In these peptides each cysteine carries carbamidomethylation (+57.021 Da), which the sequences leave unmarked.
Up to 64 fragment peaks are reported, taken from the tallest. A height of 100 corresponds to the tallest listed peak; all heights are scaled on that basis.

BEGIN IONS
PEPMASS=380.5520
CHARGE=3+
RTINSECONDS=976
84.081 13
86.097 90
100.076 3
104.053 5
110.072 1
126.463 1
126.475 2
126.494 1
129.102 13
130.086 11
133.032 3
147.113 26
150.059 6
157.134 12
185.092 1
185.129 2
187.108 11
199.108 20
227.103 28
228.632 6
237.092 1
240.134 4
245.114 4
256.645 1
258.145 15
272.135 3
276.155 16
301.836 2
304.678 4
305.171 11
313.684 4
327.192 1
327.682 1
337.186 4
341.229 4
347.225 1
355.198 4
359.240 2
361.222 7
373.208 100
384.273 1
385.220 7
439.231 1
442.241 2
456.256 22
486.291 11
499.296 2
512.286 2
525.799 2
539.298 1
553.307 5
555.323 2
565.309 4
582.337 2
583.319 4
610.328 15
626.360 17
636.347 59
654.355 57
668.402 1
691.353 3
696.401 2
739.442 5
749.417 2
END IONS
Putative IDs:
- ALRDPTIPEK, 99%
PTMs: none
Chemical formula: C50H86N14O16
Monoisotopic mass: 1138.6346 Da
Matched intensity: 83%
Bonds covered: 8 of 9
Protein match: Elongator complex protein 1 (SMACR_06237, A0A8S8ZUJ7)
Observed mass: 1138.634 Da
Stretches of unproven order: A1-L2
Peak labels: immonium K-NH3 = 84.081 | immonium L/I = 86.097 | y1-H2O = 129.102 | y1-NH3 = 130.086 | y1 = 147.113 | a2 = 157.134 | b2 = 185.129 | y3++ = 187.108 | internal-PT = 199.108 | internal-PE = 227.103 | b4++ = 228.632 | y2-H2O = 258.145 | internal-RD = 272.135 | y2 = 276.155 | b6++ = 327.682 | b3 = 341.229 | y3-H2O = 355.198 | y3 = 373.208 | internal-LRD = 385.220 | b4-NH3 = 439.231 | b4 = 456.256 | y4 = 486.291 | y9-H2O++ = 525.799 | b5 = 553.307 | a6 = 626.360 | b6-H2O = 636.347 | b6 = 654.355

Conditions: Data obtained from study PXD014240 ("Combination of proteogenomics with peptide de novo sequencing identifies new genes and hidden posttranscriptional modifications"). The sample was taken from Sordaria macrospora. Sample details: strain: R19027 (wild type); genotype: wild type; genome: PRJNA391581; material: mycelium; time: 7 days; medium: BMM liquid medium; method: trypsin digestion, pH 8. The protease used was trypsin.